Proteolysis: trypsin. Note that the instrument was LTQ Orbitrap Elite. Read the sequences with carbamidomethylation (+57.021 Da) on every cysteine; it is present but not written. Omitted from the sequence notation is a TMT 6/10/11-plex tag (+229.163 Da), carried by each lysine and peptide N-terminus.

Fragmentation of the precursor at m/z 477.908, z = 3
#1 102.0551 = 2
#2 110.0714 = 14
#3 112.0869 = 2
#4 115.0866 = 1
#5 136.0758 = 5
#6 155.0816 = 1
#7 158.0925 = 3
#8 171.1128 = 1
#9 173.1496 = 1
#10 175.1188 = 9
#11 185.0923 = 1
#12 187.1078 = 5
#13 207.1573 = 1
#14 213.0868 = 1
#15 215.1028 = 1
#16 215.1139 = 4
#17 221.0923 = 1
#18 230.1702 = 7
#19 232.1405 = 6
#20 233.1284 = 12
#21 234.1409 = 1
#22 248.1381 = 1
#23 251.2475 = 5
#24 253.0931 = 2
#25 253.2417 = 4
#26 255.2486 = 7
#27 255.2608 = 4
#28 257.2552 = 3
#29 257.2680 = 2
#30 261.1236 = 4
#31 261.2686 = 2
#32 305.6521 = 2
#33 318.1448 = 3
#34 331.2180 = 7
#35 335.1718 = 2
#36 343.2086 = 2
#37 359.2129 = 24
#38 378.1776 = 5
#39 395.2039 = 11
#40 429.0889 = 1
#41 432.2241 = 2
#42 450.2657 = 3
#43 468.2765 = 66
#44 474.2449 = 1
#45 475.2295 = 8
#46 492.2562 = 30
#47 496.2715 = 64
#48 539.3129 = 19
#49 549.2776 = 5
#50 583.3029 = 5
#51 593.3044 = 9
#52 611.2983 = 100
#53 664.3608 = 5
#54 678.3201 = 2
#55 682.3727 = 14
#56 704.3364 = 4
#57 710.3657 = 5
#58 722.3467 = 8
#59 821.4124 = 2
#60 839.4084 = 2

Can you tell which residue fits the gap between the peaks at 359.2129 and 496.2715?
The spacing comes out at 137.0586. That corresponds to histidine (H), residue mass 137.0589.

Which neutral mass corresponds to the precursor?
That works out to 1430.702 Da: (m/z − 1.00728) × 3.

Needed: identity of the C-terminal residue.
That is arginine (R).

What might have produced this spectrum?
EHDVETPYGR
Confidence in the match: 0.99

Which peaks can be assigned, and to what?
102.06 → imm. E
110.07 → imm. H
112.09 → imm. R-NH3
136.08 → imm. Y
158.09 → y1-NH3
175.12 → y1
187.11 → int DV-CO
215.10 → int DV
215.11 → y2-NH3
221.09 → int YG
230.17 → cleaved tag
232.14 → y2
233.13 → int PY-CO
253.09 → int HD
261.12 → int PY
318.14 → int PYG
331.22 → a1
359.21 → b1
378.18 → y3-NH3
395.20 → y3
468.28 → a2
474.24 → y4-H2O
475.23 → y4-NH3
492.26 → y4
496.27 → b2
583.30 → a3
593.30 → y5
611.30 → b3
682.37 → a4
704.34 → y6-H2O
710.37 → b4
722.35 → y6
821.41 → y7
839.41 → b5

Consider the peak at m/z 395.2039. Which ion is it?
m/z 395.2039: y3, the last 3 residues (YGR), charge 1+.